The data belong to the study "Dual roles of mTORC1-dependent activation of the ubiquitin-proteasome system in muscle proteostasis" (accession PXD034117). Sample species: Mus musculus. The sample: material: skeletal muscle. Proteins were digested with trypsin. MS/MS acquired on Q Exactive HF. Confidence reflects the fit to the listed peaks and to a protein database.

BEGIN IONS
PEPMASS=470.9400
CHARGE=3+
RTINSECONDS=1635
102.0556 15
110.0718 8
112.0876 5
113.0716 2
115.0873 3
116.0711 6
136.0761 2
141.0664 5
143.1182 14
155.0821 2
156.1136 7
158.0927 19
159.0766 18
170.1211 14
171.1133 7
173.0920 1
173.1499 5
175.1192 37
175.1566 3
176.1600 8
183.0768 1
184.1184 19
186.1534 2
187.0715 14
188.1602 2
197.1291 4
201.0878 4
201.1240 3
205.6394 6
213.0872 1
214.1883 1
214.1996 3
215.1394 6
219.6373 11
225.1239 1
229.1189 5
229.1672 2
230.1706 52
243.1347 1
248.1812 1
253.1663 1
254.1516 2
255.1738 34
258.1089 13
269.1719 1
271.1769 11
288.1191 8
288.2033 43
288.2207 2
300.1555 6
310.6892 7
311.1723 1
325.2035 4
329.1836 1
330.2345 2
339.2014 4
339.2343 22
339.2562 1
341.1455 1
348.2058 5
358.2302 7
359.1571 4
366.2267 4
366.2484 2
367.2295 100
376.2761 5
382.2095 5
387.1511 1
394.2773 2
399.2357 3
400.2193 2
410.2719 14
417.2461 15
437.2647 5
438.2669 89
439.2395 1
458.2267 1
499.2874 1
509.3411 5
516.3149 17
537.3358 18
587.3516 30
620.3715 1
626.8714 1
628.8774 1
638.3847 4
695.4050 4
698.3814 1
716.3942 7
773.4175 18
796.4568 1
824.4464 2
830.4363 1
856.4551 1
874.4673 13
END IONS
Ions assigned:
175.1192: y1+
288.2033: y2+
417.2461: y3+
516.3149: y4+
587.3516: y5+
716.3942: y6+
773.4175: y7+
874.4673: y8+
367.2295: b1+
184.1184: b1++
438.2669: b2+
219.6373: b2++
537.3358: b3+
269.1719: b3++
638.3847: b4+
695.4050: b5+
348.2058: b5++
824.4464: b6+
158.0927: y1-NH3+
271.1769: y2-NH3+
399.2357: y3-H2O+
400.2193: y3-NH3+
499.2874: y4-NH3+
698.3814: y6-H2O+
856.4551: y8-H2O+
620.3715: b4-H2O+
310.6892: b4-H2O++
339.2014: b5-H2O++
439.2395: b7-H2O++
339.2343: a1+
410.2719: a2+
509.3411: a3+
796.4568: a6+
141.0664: int(TG-H2O)
143.1182: int(AV-CO)
159.0766: int(TG)
171.1133: int(AV)
173.0920: int(EA-CO)
183.0768: int(EA-H2O)
187.0715: int(GE)
201.0878: int(EA)
201.1240: int(VT)
215.1394: int(EL-CO)
225.1239: int(EL-H2O)
229.1189: int(VE)
243.1347: int(EL)
258.1089: int(GEA)
288.1191: int(TGE)
300.1555: int(EAV)
329.1836: int(AVTG)
359.1571: int(TGEA)
102.0556: imm(E)
110.0718: imm(H)
112.0876: imm(R-NH3)
230.1706: cleaved tag
Proposed peptide: [+229.1629]-HAVTGEAVELR
Probability: 90%
Modified residues: a TMT 6/10/11-plex tag on the N-terminus | Explained intensity: 82% | Cleavages seen: 10 of 10 | Organism: Mus musculus | Measured neutral mass: 1409.798 Da | Residues whose order the peaks leave open: none